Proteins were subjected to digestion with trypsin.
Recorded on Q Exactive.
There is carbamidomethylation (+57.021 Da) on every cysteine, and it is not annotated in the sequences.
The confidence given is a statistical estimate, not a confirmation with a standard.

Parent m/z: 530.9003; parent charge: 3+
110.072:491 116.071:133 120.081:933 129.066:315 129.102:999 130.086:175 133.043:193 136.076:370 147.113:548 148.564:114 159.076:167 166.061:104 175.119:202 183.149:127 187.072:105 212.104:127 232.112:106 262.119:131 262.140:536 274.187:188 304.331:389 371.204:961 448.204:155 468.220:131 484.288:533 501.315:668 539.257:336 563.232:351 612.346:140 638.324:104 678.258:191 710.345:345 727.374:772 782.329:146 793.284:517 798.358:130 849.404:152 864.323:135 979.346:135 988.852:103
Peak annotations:
147.11 y1+ +K
262.14 y2+ +D
448.20 y4+ +AD
563.23 y5+ +D
678.26 y6+ +D
793.28 y7+ +D
864.32 y8+ +A
979.35 y9+ +D
371.20 b3+ +RVD
484.29 b4+ +L
612.35 b5+ +Q
727.37 b6+ +D
129.10 y1-H2O+
130.09 y1-NH3+
710.35 b6-NH3+
159.08 internal-DA-CO
187.07 internal-DA
Candidates:
1. RVDLQDADDDADDK	almost certain, 99%
Modifications: none | Formula: C62H99N19O30 | Monoisotopic mass: 1589.6805 Da | Error: -0.9 ppm | Matched intensity: 54% | Measured neutral mass: 1589.679 Da | Order not shown by the fragments: R1-D3, A11-D12